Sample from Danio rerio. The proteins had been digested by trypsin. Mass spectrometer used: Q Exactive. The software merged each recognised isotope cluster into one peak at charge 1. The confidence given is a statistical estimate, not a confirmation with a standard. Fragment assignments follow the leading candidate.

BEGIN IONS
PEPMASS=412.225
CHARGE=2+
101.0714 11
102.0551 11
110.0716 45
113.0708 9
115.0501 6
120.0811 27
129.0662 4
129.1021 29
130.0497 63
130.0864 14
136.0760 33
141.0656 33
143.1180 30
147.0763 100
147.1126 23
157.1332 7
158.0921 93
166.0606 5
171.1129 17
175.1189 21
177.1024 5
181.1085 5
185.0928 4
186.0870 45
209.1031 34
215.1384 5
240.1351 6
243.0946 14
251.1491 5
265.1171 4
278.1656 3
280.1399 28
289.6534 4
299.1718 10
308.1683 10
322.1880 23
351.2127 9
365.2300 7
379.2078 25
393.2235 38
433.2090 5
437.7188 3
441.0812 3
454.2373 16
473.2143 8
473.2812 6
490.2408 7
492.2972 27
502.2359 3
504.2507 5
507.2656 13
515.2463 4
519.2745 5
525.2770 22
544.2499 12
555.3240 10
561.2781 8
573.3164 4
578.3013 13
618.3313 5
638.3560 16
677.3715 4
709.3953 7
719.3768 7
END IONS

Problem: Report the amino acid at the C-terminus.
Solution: Glutamine, i.e. Q.

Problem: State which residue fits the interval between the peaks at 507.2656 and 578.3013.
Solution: Difference 71.0357, in line with alanine (A) (residue mass 71.0371).

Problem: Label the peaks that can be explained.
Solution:
| m/z | ion |
|---|---|
| 101.0714 | imm. Q |
| 110.0716 | imm. H |
| 129.0662 | y(1)-18 |
| 130.0497 | y(1)-17 |
| 143.1180 | AV-28 internal |
| 147.0763 | y(1) |
| 158.0921 | a(2) |
| 171.1129 | AV internal |
| 181.1085 | AH-28 internal |
| 186.0870 | b(2) |
| 209.1031 | AH internal |
| 280.1399 | AHA internal |
| 289.6534 | b(6)^2+ |
| 299.1718 | b(3) |
| 308.1683 | HAV internal |
| 322.1880 | LAH internal |
| 379.2078 | AHAV internal |
| 393.2235 | ALAH internal |
| 454.2373 | y(4) |
| 490.2408 | b(5)-17 |
| 507.2656 | b(5) |
| 525.2770 | y(5) |
| 561.2781 | b(6)-17 |
| 578.3013 | b(6) |
| 638.3560 | y(6) |
| 677.3715 | b(7) |
| 709.3953 | y(7) |

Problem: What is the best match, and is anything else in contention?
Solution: NALAHAVQ
Est. probability: 0.99

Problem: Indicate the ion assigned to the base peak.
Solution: m/z 147.0763 is identified as y(1), representing the last residue (Q), charge 1+.

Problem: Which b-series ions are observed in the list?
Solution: b2, b3, b5, b6 and b7.